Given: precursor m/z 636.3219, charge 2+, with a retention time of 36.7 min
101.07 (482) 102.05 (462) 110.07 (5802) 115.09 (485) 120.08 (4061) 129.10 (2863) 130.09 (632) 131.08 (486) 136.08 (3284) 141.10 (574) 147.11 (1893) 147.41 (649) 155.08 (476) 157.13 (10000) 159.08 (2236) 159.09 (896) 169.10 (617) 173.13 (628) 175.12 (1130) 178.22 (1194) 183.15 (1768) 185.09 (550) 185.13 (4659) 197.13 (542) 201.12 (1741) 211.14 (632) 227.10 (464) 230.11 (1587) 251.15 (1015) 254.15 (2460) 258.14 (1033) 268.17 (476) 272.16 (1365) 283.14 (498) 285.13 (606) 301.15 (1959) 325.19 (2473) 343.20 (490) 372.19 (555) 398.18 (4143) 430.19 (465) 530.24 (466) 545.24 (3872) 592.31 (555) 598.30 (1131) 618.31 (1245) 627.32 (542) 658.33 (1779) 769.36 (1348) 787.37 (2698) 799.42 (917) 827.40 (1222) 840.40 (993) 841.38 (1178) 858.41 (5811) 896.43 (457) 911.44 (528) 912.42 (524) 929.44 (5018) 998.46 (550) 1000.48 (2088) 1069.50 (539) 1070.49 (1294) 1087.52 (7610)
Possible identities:
- AISAAAEIFHGNA - 0.99
PTMs: none | Chemical formula: C56H86N16O18 | Backbone bonds with an ion: 8 of 12 | Precursor neutral mass: 1270.629 Da | Termini: one end was not made by the enzyme | Residues the ladder does not order: A1-I2, H10-A13
Interpreted peaks: y4 398.18, y5 545.24, y6 658.33, y7 787.37, y8 858.41, y9 929.44, y10 1000.48, y11 1087.52, b2 185.13, b3 272.16, b4 343.20, y7-H2O 769.36, y8-H2O 840.40, y8-NH3 841.38, y9-H2O 911.44, y9-NH3 912.42, y11-H2O 1069.50, y11-NH3 1070.49, b3-H2O 254.15, b4-H2O 325.19, a2 157.13, precursor-H2O++ 627.32, int SA-CO 131.08, int SA 159.08, int IS-CO 173.13, int IS 201.12, int SAA 230.11, int FH 285.13, int SAAA 301.15, Imm-E 102.05, Imm-H 110.07, Imm-F 120.08

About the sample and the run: Sample details: run type: standard; material: synthetic tryptic peptide pool. Instrument and fragmentation method: Orbitrap Fusion ETD, HCD. The sample consists of synthetic peptides.